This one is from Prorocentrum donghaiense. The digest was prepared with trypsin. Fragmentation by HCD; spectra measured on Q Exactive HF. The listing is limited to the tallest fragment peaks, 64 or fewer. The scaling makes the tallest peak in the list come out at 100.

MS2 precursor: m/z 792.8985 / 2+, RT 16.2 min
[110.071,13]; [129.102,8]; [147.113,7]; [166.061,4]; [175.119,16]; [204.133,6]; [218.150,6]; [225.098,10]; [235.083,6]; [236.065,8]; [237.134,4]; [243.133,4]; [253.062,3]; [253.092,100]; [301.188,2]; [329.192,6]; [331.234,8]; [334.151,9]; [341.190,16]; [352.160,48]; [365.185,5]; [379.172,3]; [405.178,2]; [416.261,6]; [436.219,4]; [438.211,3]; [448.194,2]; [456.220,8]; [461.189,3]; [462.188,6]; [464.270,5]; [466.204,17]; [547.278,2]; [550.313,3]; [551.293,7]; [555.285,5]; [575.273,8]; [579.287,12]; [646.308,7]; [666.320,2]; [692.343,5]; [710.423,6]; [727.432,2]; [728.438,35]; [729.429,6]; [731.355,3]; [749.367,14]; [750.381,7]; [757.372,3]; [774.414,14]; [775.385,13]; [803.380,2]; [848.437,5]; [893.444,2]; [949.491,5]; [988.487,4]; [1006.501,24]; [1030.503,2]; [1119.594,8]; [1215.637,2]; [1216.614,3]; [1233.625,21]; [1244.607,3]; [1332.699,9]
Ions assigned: 147.113 -> y1+ +K; 204.133 -> y2+ +G; 341.190 -> y3+ +H; 456.220 -> y4+ +D; 555.285 -> y5+ +V; 692.343 -> y6+ +H; 749.367 -> y7+ +G; 848.437 -> y8+ +V; 949.491 -> y9+ +T; 1006.501 -> y10+ +G; 1119.594 -> y11+ +L; 1233.625 -> y12+ +N; 1332.699 -> y13+ +V; 253.092 -> b2+ +DH; 352.160 -> b3+ +V; 466.204 -> b4+ +N; 579.287 -> b5+ +L; 893.444 -> b9+; 1030.503 -> b10+ +H; 1244.607 -> b12+ +VD; 129.102 -> y1-H2O+; 438.211 -> y4-H2O+; 731.355 -> y7-H2O+; 988.487 -> y10-H2O+; 551.293 -> y11-H2O++; 1216.614 -> y12-NH3+; 235.083 -> b2-H2O+; 334.151 -> b3-H2O+; 448.194 -> b4-H2O+; 225.098 -> a2+; 237.134 -> int(HV); 110.071 -> H immonium
ID: DHVNLGTVGHVDHGK (almost certain)
Calculated monoisotopic mass: 1583.7805 Da
Precursor mass error: +1.3 ppm
Explained intensity: 66%
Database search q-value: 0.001
Measured neutral mass: 1583.782 Da